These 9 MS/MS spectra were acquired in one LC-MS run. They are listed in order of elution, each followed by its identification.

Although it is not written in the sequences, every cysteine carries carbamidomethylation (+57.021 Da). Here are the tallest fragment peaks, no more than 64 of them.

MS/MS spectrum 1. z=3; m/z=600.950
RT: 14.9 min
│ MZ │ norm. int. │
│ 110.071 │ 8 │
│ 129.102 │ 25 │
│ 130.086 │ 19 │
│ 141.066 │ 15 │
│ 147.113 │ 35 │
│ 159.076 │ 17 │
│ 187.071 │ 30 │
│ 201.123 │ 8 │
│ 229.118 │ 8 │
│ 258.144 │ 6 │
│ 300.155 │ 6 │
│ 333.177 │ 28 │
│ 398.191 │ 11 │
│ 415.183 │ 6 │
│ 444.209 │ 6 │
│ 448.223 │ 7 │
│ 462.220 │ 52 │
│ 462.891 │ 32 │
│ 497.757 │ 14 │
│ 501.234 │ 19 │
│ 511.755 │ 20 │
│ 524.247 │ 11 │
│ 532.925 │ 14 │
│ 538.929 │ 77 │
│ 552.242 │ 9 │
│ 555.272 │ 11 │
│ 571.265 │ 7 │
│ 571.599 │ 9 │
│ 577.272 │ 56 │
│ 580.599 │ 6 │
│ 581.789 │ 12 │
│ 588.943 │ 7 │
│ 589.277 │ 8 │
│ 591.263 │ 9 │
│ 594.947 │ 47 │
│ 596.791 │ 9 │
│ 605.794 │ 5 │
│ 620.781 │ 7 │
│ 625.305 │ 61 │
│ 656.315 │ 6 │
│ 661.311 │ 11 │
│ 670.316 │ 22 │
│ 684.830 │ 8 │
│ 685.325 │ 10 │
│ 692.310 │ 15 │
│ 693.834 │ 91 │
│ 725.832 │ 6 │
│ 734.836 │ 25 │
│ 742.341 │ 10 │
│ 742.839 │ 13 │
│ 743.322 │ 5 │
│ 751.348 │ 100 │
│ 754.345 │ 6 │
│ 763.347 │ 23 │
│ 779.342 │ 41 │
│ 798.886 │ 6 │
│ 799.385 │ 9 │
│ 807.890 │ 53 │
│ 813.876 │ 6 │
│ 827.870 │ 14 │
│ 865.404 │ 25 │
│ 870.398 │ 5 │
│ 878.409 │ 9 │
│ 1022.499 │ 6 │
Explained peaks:
y1 +K: 147.113
y3 +GE: 333.177
y4 +E: 462.220
y5 +E: 591.263
y6 +T: 692.310
y7 +S: 779.342
y8 +V: 878.409
y10²⁺ +RQ: 581.789
y11²⁺ +S: 625.305
y12²⁺ +H: 693.834
y13²⁺ +D: 751.348
y13³⁺: 501.234
y14²⁺ +L: 807.890
y14³⁺: 538.929
y15²⁺ +D: 865.404
y15³⁺: 577.272
b2 +AD: 187.071
b3 +L: 300.155
b4 +D: 415.183
b5 +H: 552.242
b7²⁺ +SR: 398.191
b9 +QV: 1022.499
b9²⁺: 511.755
b10²⁺ +S: 555.272
b11²⁺ +T: 605.794
b12²⁺ +E: 670.316
b13²⁺ +E: 734.836
b14²⁺ +G: 763.347
b15²⁺ +E: 827.870
y1-H2O: 129.102
y1-NH3: 130.086
y2-H2O: 258.144
y4-H2O: 444.209
y12-H2O²⁺: 684.830
y12-NH3²⁺: 685.325
y13-H2O²⁺: 742.341
y13-NH3²⁺: 742.839
y14-H2O²⁺: 798.886
b11-H2O²⁺: 596.791
b12-H2O²⁺: 661.311
b13-H2O²⁺: 725.832
b14-H2O²⁺: 754.345
a2: 159.076
a5: 524.247
parent-H2O³⁺: 594.947
int. DL-CO: 201.123
int. DL: 229.118
imm. H: 110.071
y14-H2O²⁺+i: 799.385
Proposed peptide: ADLDHSRQVSTEEGEK (very high)
Mods: none | Chemical formula: C72H117N23O31 | Backbone bonds with an ion: 15 of 15 | Measured neutral mass: 1799.828 Da

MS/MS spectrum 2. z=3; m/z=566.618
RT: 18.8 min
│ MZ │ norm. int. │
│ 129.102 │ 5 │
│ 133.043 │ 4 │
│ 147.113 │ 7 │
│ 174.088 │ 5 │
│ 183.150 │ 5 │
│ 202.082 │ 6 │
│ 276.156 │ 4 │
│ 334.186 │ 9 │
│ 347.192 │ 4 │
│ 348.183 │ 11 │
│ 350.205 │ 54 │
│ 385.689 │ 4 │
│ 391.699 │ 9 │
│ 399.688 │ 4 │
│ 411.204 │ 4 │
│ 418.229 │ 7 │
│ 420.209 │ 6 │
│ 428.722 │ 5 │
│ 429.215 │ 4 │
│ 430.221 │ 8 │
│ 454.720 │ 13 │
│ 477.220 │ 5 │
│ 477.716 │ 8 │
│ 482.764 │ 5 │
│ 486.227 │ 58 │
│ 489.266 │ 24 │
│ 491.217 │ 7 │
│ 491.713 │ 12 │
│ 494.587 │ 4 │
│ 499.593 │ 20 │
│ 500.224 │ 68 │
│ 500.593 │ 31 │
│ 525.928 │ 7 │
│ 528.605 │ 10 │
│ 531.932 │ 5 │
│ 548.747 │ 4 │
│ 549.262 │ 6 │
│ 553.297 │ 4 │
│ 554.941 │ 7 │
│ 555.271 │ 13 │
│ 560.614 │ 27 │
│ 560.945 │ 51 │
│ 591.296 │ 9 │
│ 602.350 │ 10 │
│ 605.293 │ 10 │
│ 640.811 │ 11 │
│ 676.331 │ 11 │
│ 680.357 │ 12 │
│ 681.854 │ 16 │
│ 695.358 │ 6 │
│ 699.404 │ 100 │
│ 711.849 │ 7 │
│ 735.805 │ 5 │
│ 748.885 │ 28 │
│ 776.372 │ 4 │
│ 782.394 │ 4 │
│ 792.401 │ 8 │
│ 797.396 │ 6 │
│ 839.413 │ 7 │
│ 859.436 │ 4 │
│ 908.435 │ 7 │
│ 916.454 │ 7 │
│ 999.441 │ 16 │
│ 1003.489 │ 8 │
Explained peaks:
y1 +K: 147.113
y2 +E: 276.156
y3 +A: 347.192
y4 +A: 418.229
y5 +A: 489.266
y6 +I: 602.350
y7 +P: 699.404
y7²⁺: 350.205
y8 +C: 859.436
y8²⁺: 430.221
y9 +G: 916.454
y10 +S: 1003.489
y13²⁺ +RSL: 680.357
y14²⁺ +H: 748.885
y14³⁺: 499.593
y15²⁺ +S: 792.401
y15³⁺: 528.605
b2 +NS: 202.082
b6: 695.358
b6²⁺: 348.183
b7 +S: 782.394
b7²⁺: 391.699
b8 +G: 839.413
b8²⁺: 420.209
b9 +C: 999.441
b9²⁺: 500.224
b10²⁺ +P: 548.747
b11²⁺ +I: 605.293
b12²⁺ +A: 640.811
b13²⁺ +A: 676.331
b14²⁺ +A: 711.849
b15²⁺ +E: 776.372
y1-H2O: 129.102
b8-H2O²⁺: 411.204
b9-H2O²⁺: 491.217
b9-NH3²⁺: 491.713
a2: 174.088
parent-H2O³⁺: 560.614
parent-NH3³⁺: 560.945
int. PIAAAE: 553.297
imm. C(cam): 133.043
Proposed peptide: NSHRSLSGCPIAAAEK (very high)
Mods: only the fixed ones | Chemical formula: C69H116N24O24S | Backbone bonds with an ion: 13 of 15 | Measured neutral mass: 1696.832 Da

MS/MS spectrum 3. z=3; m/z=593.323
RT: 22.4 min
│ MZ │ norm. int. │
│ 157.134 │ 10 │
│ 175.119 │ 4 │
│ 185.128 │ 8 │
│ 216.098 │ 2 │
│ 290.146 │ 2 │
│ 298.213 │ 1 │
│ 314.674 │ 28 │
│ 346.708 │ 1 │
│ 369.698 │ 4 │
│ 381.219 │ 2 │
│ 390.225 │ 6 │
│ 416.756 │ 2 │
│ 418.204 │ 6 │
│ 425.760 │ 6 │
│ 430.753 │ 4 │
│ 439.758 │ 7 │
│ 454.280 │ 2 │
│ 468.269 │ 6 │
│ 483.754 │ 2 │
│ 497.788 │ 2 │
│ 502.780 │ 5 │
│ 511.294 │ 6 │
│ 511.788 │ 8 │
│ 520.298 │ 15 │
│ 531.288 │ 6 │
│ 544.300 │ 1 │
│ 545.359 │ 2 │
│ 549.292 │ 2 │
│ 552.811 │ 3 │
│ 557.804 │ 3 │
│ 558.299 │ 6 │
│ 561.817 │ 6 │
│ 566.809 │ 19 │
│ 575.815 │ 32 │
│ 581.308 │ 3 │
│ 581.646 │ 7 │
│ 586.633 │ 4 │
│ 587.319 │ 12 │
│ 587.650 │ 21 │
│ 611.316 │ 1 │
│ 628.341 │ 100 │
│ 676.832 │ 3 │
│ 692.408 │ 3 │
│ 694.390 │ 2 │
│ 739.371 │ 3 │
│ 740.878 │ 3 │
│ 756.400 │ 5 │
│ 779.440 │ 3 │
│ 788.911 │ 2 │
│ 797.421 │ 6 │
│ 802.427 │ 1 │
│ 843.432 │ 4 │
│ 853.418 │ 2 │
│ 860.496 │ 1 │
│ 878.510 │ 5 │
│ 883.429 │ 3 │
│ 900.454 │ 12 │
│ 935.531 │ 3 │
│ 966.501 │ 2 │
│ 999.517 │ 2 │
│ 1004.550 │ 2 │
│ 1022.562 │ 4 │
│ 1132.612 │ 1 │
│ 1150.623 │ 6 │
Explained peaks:
y1 +R: 175.119
y2 +D: 290.146
y3 +Q: 418.204
y4 +L: 531.288
y5 +P: 628.341
y5²⁺: 314.674
y6 +Q: 756.400
y7 +S: 843.432
y8 +G: 900.454
y9 +V: 999.517
y12²⁺ +HES: 676.832
y13²⁺ +K: 740.878
y14²⁺ +L: 797.421
b2 +AL: 185.128
b3 +L: 298.213
b6 +KHE: 692.408
b6²⁺: 346.708
b7 +S: 779.440
b7²⁺: 390.225
b8 +V: 878.510
b8²⁺: 439.758
b9 +G: 935.531
b9²⁺: 468.269
b10 +S: 1022.562
b10²⁺: 511.788
b11 +Q: 1150.623
b11²⁺: 575.815
b15²⁺: 802.427
y5-NH3: 611.316
y6-NH3: 739.371
y6-H2O²⁺: 369.698
y8-NH3: 883.429
y14-NH3²⁺: 788.911
b5-H2O: 545.359
b7-H2O²⁺: 381.219
b8-H2O: 860.496
b8-H2O²⁺: 430.753
b10-H2O: 1004.550
b10-H2O²⁺: 502.780
b11-H2O: 1132.612
b11-H2O²⁺: 566.809
a2: 157.134
parent-H2O³⁺: 587.319
parent-NH3³⁺: 587.650
int. SQ: 216.098
Proposed peptide: ALLKHESVGSQPLQDR (very high)
Mods: none | Chemical formula: C76H128N24O25 | Backbone bonds with an ion: 13 of 15 | Measured neutral mass: 1776.947 Da

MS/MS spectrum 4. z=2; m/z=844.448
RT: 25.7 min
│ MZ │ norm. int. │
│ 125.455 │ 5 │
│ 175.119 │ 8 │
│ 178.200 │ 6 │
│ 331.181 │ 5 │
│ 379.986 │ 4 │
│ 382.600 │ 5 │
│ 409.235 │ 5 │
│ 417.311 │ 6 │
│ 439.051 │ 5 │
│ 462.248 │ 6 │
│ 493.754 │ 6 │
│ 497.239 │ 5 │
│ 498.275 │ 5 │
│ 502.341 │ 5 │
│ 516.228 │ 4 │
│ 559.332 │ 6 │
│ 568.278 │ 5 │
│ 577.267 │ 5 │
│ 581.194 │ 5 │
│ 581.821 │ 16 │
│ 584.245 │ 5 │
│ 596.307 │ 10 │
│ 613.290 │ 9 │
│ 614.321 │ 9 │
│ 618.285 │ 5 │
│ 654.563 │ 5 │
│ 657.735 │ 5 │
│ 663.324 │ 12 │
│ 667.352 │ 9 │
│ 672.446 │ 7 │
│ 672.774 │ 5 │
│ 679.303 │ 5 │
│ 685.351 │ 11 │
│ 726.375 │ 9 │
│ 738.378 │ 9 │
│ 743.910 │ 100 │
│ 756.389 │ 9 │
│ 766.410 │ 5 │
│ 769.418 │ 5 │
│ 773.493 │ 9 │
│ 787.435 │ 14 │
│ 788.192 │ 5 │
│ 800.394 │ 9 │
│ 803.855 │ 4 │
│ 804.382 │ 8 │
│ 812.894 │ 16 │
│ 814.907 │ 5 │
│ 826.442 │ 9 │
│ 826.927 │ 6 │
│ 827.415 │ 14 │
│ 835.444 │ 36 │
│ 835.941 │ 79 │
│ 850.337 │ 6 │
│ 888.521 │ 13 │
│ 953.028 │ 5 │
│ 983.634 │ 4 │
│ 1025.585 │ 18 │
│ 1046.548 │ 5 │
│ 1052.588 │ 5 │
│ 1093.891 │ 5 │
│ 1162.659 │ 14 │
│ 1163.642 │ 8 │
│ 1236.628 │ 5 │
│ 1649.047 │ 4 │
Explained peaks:
y1 +R: 175.119
y4 +LLT: 502.341
y6 +AV: 672.446
y7 +T: 773.493
y8 +D: 888.521
y9 +H: 1025.585
y10 +H: 1162.659
y10²⁺: 581.821
y14²⁺: 743.910
y15²⁺ +S: 787.435
b7: 663.324
b8 +H: 800.394
parent-H2O²⁺: 835.444
parent-NH3²⁺: 835.941
int. PGGIH: 462.248
Proposed peptide: NSPGGIHHDTAVLLTR (very high)
Mods: none | Chemical formula: C72H118N24O23 | Backbone bonds with an ion: 9 of 15 | Measured neutral mass: 1686.881 Da

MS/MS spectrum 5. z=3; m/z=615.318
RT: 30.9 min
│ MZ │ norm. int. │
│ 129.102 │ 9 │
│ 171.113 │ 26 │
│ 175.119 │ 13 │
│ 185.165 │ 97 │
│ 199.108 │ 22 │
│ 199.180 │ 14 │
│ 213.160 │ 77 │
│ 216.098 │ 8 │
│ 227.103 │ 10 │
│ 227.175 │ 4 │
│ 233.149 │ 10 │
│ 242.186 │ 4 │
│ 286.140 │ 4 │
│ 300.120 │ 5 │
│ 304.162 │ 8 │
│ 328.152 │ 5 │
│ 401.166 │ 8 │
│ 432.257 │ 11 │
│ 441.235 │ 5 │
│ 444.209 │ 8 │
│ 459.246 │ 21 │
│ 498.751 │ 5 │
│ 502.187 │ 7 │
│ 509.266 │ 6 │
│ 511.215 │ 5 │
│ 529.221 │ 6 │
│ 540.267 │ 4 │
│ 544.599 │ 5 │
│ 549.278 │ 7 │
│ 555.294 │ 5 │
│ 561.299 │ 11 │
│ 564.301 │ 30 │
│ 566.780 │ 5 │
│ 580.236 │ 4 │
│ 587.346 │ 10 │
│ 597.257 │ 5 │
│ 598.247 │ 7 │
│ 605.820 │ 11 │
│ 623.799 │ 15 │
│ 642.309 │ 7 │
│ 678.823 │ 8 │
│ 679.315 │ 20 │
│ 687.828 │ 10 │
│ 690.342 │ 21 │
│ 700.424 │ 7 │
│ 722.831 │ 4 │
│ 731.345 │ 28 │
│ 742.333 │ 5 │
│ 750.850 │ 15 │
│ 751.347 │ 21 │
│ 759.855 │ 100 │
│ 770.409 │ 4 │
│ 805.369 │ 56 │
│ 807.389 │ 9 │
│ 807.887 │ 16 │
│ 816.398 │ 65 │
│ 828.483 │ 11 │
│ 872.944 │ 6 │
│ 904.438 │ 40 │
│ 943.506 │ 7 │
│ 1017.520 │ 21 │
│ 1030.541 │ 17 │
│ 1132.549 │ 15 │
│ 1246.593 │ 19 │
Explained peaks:
y1 +R: 175.119
y2 +E: 304.162
y3 +K: 432.257
y4 +E: 561.299
y5 +E: 690.342
y6 +D: 805.369
y7 +V: 904.438
y8 +L: 1017.520
y8²⁺: 509.266
y9 +D: 1132.549
y9²⁺: 566.780
y10 +N: 1246.593
y10²⁺: 623.799
y11²⁺ +Q: 687.828
y12²⁺ +S: 731.345
y13²⁺ +G: 759.855
y14²⁺ +I: 816.398
y14³⁺: 544.599
y15²⁺ +L: 872.944
b2 +VL: 213.160
y7-NH3²⁺: 444.209
y11-H2O²⁺: 678.823
y11-NH3²⁺: 679.315
y12-NH3²⁺: 722.831
y13-H2O²⁺: 750.850
y13-NH3²⁺: 751.347
y14-H2O²⁺: 807.389
y14-NH3²⁺: 807.887
a2: 185.165
int. IG: 171.113
int. LI-CO: 199.180
int. SQ: 216.098
int. LI: 227.175
Proposed peptide: VLIGSQNDLVDEEKER (very high)
Mods: none | Chemical formula: C77H130N22O30 | Backbone bonds with an ion: 15 of 15 | Measured neutral mass: 1842.932 Da

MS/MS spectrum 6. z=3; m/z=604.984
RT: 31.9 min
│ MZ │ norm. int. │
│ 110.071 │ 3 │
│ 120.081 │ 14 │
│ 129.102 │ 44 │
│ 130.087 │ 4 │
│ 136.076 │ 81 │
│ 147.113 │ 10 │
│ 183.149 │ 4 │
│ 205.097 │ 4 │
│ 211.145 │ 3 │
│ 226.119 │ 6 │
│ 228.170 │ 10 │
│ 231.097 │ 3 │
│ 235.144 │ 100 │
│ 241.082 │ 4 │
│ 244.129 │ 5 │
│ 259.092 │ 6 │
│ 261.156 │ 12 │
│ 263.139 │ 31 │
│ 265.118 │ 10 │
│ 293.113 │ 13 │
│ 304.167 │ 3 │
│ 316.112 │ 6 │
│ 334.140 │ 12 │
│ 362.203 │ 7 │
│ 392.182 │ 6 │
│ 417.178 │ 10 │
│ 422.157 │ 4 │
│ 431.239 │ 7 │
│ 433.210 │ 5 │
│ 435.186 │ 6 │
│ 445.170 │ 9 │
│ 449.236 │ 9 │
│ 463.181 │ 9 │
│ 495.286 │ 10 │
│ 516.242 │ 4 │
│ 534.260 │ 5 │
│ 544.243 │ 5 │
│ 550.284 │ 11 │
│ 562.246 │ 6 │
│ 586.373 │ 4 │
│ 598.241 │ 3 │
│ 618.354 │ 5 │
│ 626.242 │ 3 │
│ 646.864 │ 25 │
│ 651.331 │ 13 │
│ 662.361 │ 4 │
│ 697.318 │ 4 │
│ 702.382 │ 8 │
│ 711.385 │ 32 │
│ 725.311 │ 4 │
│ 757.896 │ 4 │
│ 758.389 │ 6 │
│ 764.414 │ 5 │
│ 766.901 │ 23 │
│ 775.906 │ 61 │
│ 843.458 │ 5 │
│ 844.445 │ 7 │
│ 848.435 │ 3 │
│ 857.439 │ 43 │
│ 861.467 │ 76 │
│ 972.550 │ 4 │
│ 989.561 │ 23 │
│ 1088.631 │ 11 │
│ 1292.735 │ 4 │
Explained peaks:
y1 +K: 147.113
y2 +N: 261.156
y3 +T: 362.203
y4 +S: 449.236
y5 +T: 550.284
y6 +T: 651.331
y7 +L: 764.414
y8 +P: 861.467
y8²⁺: 431.239
y9 +K: 989.561
y9²⁺: 495.286
y10 +V: 1088.631
y11²⁺ +F: 618.354
y12²⁺ +G: 646.864
y13²⁺ +E: 711.385
y14²⁺ +E: 775.906
y15²⁺ +Y: 857.439
b2 +VY: 263.139
b3 +E: 392.182
b6 +EGF: 725.311
y1-H2O: 129.102
y1-NH3: 130.087
y2-NH3: 244.129
y8-H2O: 843.458
y8-NH3: 844.445
y13-H2O²⁺: 702.382
y14-H2O²⁺: 766.901
y15-H2O²⁺: 848.435
a2: 235.144
a6: 697.318
int. PL-CO: 183.149
int. GF: 205.097
int. PL: 211.145
int. VK: 228.170
int. EE-CO: 231.097
int. EE-H2O: 241.082
int. EE: 259.092
int. YE-CO: 265.118
int. YE: 293.113
int. GFV: 304.167
int. EEG: 316.112
int. EGF: 334.140
int. YEE: 422.157
int. EGFV: 433.210
int. EEGF: 463.181
imm. F: 120.081
imm. Y: 136.076
Proposed peptide: VYEEGFVKPLTTSTNK (very high)
Mods: none | Chemical formula: C82H129N19O27 | Backbone bonds with an ion: 15 of 15 | Measured neutral mass: 1811.930 Da

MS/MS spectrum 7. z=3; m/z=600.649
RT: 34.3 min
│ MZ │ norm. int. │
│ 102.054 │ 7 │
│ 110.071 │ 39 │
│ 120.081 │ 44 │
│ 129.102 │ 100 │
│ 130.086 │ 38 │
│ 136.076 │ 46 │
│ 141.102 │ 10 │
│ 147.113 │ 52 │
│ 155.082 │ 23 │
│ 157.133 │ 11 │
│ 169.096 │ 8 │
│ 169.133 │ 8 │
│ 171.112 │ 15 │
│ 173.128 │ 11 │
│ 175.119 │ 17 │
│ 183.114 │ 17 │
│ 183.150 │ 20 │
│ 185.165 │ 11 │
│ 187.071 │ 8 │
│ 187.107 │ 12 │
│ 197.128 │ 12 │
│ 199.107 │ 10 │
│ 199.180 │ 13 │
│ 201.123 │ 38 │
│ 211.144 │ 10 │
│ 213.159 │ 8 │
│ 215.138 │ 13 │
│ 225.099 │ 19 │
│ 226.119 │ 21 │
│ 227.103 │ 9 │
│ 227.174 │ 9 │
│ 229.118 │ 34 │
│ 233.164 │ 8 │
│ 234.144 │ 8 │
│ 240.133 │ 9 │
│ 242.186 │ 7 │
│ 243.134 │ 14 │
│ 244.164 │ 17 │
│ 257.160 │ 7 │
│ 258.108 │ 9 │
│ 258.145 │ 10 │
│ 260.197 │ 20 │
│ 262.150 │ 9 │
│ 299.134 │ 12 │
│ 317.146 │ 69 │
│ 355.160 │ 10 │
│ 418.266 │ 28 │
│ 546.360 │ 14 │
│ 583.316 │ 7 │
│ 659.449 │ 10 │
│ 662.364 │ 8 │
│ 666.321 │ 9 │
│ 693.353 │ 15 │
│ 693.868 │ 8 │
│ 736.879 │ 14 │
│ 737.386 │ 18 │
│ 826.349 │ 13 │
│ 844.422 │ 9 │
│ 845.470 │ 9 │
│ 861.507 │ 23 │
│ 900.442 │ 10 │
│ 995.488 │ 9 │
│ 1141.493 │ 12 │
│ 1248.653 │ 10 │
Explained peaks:
y1 +K: 147.113
y2 +I: 260.197
y4 +SA: 418.266
y5 +K: 546.360
y6 +L: 659.449
y8 +SD: 861.507
y11 +NCL: 1248.653
y13²⁺ +SH: 736.879
b2 +LD: 229.118
b6: 666.321
b7 +C: 826.349
b10 +LSD: 1141.493
y1-H2O: 129.102
y1-NH3: 130.086
y2-H2O: 242.186
a2: 201.123
imm. H: 110.071
y13²⁺+i: 737.386
Proposed peptide: LDVSHNCLSDLKSAIK (very high)
Mods: only the fixed ones | Chemical formula: C76H130N22O26S | Backbone bonds with an ion: 11 of 15 | Measured neutral mass: 1798.925 Da

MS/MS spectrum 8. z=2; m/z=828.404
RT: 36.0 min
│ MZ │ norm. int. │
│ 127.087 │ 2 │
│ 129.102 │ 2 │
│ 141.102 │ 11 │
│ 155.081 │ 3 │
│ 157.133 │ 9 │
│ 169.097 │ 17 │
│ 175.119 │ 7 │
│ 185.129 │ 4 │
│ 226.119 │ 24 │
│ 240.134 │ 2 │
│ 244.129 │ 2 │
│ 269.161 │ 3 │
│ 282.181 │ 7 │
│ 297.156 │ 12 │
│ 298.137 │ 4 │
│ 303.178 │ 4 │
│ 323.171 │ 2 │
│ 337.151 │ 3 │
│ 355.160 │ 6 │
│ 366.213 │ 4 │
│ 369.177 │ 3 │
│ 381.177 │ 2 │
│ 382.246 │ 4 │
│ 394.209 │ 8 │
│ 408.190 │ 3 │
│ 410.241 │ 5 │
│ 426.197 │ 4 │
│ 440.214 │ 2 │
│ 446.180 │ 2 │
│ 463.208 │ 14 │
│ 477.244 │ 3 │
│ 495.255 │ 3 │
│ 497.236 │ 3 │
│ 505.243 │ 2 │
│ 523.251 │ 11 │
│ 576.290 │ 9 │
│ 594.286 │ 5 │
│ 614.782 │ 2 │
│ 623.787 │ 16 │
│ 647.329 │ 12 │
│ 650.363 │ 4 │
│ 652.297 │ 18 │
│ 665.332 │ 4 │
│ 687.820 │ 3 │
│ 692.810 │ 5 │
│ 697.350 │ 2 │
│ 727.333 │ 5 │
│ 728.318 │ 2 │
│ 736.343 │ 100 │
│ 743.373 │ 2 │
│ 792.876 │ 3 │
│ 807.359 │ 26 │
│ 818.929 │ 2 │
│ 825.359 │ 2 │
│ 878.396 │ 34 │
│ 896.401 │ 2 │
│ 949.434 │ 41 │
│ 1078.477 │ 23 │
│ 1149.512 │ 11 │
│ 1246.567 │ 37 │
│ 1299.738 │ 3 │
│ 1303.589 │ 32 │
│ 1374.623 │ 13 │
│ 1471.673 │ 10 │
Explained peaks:
y1 +R: 175.119
y2 +Q: 303.178
y3 +C: 463.208
y4 +L: 576.290
y5 +A: 647.329
y6 +C: 807.359
y7 +A: 878.396
y8 +A: 949.434
y9 +E: 1078.477
y10 +A: 1149.512
y11 +P: 1246.567
y11²⁺: 623.787
y12 +G: 1303.589
y12²⁺: 652.297
y13 +A: 1374.623
y13²⁺: 687.820
y14 +P: 1471.673
y14²⁺: 736.343
b2 +AL: 185.129
b3 +P: 282.181
b5 +AG: 410.241
y3-NH3: 446.180
y11-H2O²⁺: 614.782
y14-H2O²⁺: 727.333
a2: 157.133
a5: 382.246
int. GP-CO: 127.087
int. PA-CO: 141.102
int. GP: 155.081
int. PA: 169.097
int. PAG: 226.119
int. AGPA: 297.156
int. PAGP: 323.171
int. GPAE: 355.160
int. PAEA: 369.177
int. PAGPA: 394.209
int. PAEAA: 440.214
int. PAGPAE: 523.251
Proposed peptide: ALPAGPAEAACALCQR (very high)
Mods: only the fixed ones | Chemical formula: C68H114N22O22S2 | Backbone bonds with an ion: 14 of 15 | Measured neutral mass: 1654.793 Da

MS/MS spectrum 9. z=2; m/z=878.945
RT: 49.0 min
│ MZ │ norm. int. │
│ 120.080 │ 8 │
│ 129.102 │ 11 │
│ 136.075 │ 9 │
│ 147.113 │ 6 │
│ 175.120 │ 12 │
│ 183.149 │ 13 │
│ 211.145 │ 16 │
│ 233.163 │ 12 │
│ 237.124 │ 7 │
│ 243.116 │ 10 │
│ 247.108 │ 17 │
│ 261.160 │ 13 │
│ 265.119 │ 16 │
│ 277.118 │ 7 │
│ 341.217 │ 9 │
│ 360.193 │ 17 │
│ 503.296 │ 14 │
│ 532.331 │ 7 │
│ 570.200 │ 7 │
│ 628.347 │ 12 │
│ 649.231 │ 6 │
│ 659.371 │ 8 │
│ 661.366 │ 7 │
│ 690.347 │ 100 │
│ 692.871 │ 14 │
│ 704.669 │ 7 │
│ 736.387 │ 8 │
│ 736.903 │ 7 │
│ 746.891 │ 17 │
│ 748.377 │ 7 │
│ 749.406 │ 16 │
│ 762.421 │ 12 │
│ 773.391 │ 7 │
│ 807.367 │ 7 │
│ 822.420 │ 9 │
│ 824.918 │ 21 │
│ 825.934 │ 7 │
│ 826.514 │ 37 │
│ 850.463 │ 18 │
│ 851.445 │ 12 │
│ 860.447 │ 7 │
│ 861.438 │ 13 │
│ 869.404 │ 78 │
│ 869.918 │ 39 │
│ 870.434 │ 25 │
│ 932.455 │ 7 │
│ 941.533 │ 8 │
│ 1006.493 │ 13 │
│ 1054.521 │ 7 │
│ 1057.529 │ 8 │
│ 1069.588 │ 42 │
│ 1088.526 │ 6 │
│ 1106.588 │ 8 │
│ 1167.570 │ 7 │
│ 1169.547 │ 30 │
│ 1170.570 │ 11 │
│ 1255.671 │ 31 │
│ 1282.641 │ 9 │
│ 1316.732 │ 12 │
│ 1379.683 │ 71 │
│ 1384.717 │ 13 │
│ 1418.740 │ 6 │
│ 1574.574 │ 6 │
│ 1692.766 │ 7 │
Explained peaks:
y1 +K: 147.113
y7: 762.421
y9 +ED: 1006.493
y10 +Y: 1169.547
y11 +L: 1282.641
y12 +P: 1379.683
y12²⁺: 690.347
y13²⁺ +I: 746.891
b2 +YT: 265.119
y1-H2O: 129.102
b2-H2O: 247.108
b3-H2O: 360.193
a2: 237.124
parent-NH3²⁺: 870.434
imm. Y: 136.075
Proposed peptide: YTIPLYEDLCTGALK (very high)
Mods: only the fixed ones | Chemical formula: C80H125N17O25S | Backbone bonds with an ion: 7 of 14 | Measured neutral mass: 1755.875 Da

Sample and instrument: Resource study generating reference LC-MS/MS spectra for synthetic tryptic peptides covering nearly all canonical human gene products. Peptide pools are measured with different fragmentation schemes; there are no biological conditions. Sample details: run type: standard. The fragmentation method was HCD. Origin: chemical peptide synthesis.